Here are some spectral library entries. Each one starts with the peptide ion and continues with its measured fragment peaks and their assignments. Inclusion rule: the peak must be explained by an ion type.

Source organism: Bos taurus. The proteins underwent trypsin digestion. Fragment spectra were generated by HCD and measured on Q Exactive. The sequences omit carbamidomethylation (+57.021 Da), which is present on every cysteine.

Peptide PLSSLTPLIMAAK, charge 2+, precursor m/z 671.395
(183.149,100) a2
(1131.643,83) y11
(743.446,58) y7
(211.144,49) b2
(844.497,41) y8
(1044.618,20) y10
(298.176,19) b3
(957.585,15) y9
(420.228,15) y4
(1244.738,13) y12
(367.199,12) b4-H2O
(147.113,11) y1
(662.390,11) prec-H2O^2
(385.208,10) b4
(201.123,10) y2-NH3
(581.330,9) b6-H2O
(599.338,8) b6
(470.298,7) a5
(533.311,7) y5
(480.282,6) b5-H2O
(1113.624,6) y11-H2O
(289.187,6) y3
(526.308,6) PLIMA internal
(218.149,5) y2
(280.165,5) b3-H2O
(498.292,5) b5
(324.229,5) PLI internal
(597.341,4) PLIMAA internal
How sure: firm, 99%

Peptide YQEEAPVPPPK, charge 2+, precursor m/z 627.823
(438.272,100) y4
(244.166,94) y2
(963.518,42) y9
(292.130,38) b2
(341.219,22) y3
(634.387,16) y6
(834.481,13) y8
(275.103,12) b2-NH3
(226.155,12) y2-H2O
(201.087,12) EA internal
(147.113,11) y1
(421.171,10) b3
(537.284,9) y10-H2O^2
(705.429,7) y7
(1074.544,6) y10-NH3
(619.307,5) prec-NH3^2
(173.092,4) EA-CO internal
(550.216,4) b4
(195.114,3) PP internal
(387.154,3) QEE internal
How sure: firm, 99%

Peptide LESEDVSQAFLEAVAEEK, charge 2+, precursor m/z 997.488
(1321.664,100) y12
(1035.540,52) y9
(476.235,51) y4
(1106.582,48) y10
(775.386,32) y7
(888.471,30) y8
(243.134,30) b2
(332.109,29) SED internal
(646.343,29) y6
(215.140,27) a2
(1234.626,21) y11
(574.236,20) b5
(575.306,15) y5
(147.112,15) y1
(276.156,14) y2
(673.309,14) b6
(1420.717,14) y13
(1535.769,14) y14
(1304.648,13) y12-NH3
(556.222,12) b5-H2O
(217.081,12) ES internal
(405.197,11) y3
(431.177,11) SEDV internal
(387.186,10) y3-H2O
(330.168,10) b3
(258.144,9) y2-H2O
(988.488,8) prec-H2O^2
(312.155,7) b3-H2O
(1217.606,7) y11-NH3
(441.197,7) b4-H2O
(645.308,7) a6
(187.108,7) VS internal
(655.301,7) b6-H2O
How sure: firm, 99%

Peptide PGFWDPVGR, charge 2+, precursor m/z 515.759
(428.262,100) y4
(933.461,47) y8
(155.082,36) b2
(729.362,28) y6
(543.289,25) y5
(302.149,21) b3
(175.119,18) y1
(876.435,18) y7
(603.255,15) b5
How sure: firm, 99%